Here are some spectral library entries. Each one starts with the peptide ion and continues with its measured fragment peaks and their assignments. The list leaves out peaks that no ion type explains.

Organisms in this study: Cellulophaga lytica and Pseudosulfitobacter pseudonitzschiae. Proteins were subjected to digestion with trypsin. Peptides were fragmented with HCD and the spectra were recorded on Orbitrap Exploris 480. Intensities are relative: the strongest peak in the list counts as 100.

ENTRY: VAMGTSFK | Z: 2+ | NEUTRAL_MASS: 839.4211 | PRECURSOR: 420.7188
peak_mz | Relative | Ion
:-: | :-: | :-:
104.053 | 36 | immonium M
120.081 | 13 | immonium F
129.102 | 97 | y1-H2O
130.086 | 16 | y1-NH3
143.118 | 53 | a2
147.113 | 39 | y1
171.113 | 39 | b2
276.171 | 6 | y2-H2O
294.181 | 15 | y2
381.214 | 9 | y3
482.264 | 6 | y4
521.275 | 12 | y5-H2O
539.285 | 57 | y5
670.322 | 100 | y6
741.359 | 82 | y7
$$$$
ID confidence: 99%